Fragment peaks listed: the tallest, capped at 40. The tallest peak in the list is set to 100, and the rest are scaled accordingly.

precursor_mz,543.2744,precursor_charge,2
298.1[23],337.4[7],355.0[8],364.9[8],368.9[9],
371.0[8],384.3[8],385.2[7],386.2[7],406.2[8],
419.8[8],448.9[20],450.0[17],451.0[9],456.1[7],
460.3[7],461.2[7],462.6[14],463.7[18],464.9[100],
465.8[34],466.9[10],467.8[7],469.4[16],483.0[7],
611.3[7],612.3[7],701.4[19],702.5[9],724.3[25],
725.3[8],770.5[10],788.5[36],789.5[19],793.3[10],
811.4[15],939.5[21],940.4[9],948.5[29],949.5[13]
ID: HC(+57.02)SPEISKK [99%]
Chemical formula: C45H76N14O15S
Monoisotopic mass: 1084.5335 Da
Precursor mass error: +0.7 ppm
Share of listed intensity explained: 43%
Backbone bonds with an ion: 7 of 8
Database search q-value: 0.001
Source protein: Methionine--tRNA ligase (metG, Q6MMA3)
Location: 208-216
Protein's organism: Bdellovibrio bacteriovorus
Observed mass: 1084.534 Da
Explained peaks:
298.1[23] "b2",337.4[7] "?",355.0[8] "?",364.9[8] "?",368.9[9] "?",
371.0[8] "?",384.3[8] "?",385.2[7] "?",386.2[7] "?",406.2[8] "b7(2+)",
419.8[8] "?",448.9[20] "?",450.0[17] "?",451.0[9] "?",456.1[7] "?",
460.3[7] "?",461.2[7] "?",462.6[14] "?",463.7[18] "?",464.9[100] "?",
465.8[34] "?",466.9[10] "?",467.8[7] "?",469.4[16] "?",483.0[7] "?",
611.3[7] "b5",612.3[7] "?",701.4[19] "y6",702.5[9] "y6 isotope",724.3[25] "b6",
725.3[8] "b6 isotope",770.5[10] "y7-18",788.5[36] "y7",789.5[19] "y7 isotope",793.3[10] "b7-18",
811.4[15] "b7",939.5[21] "b8",940.4[9] "b8 isotope",948.5[29] "y8",949.5[13] "y8 isotope"

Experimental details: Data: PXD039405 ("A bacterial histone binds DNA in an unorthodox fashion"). Peptides were produced with trypsin as the protease. Fragmentation type: CID. Low-resolution MS/MS; allow 0.5 m/z on fragment masses.